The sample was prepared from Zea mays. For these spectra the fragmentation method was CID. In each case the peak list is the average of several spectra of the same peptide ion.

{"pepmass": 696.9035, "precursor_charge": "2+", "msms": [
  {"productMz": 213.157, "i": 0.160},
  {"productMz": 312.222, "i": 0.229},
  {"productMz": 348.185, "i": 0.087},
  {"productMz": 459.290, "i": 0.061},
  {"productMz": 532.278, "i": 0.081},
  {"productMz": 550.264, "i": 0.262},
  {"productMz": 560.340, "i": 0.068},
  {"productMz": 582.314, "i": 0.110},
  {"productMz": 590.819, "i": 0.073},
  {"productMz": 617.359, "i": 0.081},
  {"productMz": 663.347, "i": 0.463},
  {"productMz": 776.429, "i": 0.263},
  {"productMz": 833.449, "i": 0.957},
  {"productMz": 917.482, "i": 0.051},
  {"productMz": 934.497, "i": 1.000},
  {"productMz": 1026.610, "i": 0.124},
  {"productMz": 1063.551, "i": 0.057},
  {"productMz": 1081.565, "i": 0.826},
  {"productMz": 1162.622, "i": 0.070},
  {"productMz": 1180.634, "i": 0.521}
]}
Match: IVVFTGLLNNFR
Confidence: firm
Runners-up: -
Modified residues: none; Calculated mass: 1391.7925 Da; Cleavages seen: 7 of 11
Matched peaks:
  934.497 y8
  833.449 y7
  1081.565 y9
  1180.634 y10
  663.347 y5
  776.429 y6
  550.264 y4
  312.222 b3
  213.157 b2
  348.185 VFT internal
  617.359 b6
  532.278 y9-H2O^2
  590.819 y10^2
  1162.622 y10-H2O
  560.340 b5
  459.290 b4
  1063.551 y9-H2O
  917.482 y8-NH3